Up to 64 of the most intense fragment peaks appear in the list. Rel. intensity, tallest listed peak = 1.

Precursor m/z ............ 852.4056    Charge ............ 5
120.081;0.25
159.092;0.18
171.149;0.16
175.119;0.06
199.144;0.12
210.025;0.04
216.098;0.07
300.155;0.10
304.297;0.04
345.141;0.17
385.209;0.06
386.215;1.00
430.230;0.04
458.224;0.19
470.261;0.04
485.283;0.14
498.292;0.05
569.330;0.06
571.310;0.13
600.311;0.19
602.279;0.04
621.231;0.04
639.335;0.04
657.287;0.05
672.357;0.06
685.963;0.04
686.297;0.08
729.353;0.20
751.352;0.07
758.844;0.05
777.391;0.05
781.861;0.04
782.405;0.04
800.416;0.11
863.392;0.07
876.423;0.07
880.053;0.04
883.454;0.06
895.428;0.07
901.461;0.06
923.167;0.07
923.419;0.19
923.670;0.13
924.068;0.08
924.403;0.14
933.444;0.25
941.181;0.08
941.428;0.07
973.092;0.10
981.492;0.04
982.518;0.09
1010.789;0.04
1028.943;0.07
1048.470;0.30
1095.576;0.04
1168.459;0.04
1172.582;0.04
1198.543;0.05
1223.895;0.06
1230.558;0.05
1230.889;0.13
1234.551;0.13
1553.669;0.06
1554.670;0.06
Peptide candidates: {"KEFGEQEVDLVNC(+57.02)RTNEIITGATVGDFWDGFEDVPNR picked at isotope +1": "85%", "something else": "15%"}
PTMs: carbamidomethylation on C13
Matched intensity: 52%
Source protein: Lysine-specific demethylase 3A (KDM3A, Q9Y4C1)
Residues: 997-1033
Observed mass: 4256.992 Da (M+1 peak)
Marked peaks: y1 175.12 | y3 386.22 | y4 485.28 | y5 600.31 | y6 729.35 | y7 876.42 | y8 933.44 | y9 1048.47 | y10 1234.55 | y13 1553.67 | y17^2 941.43 | y8-H2O^2 458.22 | int TN 216.10 | int TNE 345.14 | int NEII 470.26 | imm. F 120.08 | imm. W 159.09 | y13 M+1 1554.67

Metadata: Sample: Homo sapiens. Sample conditions: strain: U2OS; material: cells; method: Q Exactive HF; fraction: F3. Digestion of the proteins employed trypsin. Frag. method: HCD.